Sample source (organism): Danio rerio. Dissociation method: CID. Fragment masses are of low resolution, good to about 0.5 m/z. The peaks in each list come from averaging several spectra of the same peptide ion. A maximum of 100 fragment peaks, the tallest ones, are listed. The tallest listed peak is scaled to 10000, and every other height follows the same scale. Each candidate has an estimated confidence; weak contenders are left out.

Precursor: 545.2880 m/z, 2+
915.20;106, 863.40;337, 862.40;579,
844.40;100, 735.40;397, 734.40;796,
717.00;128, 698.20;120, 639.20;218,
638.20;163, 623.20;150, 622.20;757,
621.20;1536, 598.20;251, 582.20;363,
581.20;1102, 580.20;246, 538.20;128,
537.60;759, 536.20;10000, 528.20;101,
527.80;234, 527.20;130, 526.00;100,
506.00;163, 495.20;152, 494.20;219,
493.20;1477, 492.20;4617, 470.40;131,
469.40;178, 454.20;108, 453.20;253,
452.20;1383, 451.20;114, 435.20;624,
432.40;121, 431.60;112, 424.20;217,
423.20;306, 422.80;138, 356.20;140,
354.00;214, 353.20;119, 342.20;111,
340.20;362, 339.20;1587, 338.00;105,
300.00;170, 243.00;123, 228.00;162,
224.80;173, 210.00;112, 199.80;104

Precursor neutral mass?
Using (m/z − 1.00728) × 2, the mass is 1088.561 Da.

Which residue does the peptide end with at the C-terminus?
Arginine, symbol R.

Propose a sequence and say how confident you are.
1. QVQLEGPYR (very strong, 99%)

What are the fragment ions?
435.20 = y3 +PYR | 492.20 = y4 +G | 621.20 = y5 +E | 862.40 = y7 +QL | 598.20 = b5 | 339.20 = b3-17 | 452.20 = b4-17 | 580.20 = b5-18 | 581.20 = b5-17 | 536.20 = precursor-18(2+) | 453.20 = b4-17 13C | 493.20 = y4 13C | 582.20 = b5-17 13C | 622.20 = y5 13C | 863.40 = y7 13C

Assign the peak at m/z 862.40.
The signal at m/z 862.40 corresponds to y7, namely the last 7 residues (QLEGPYR), charge 1+.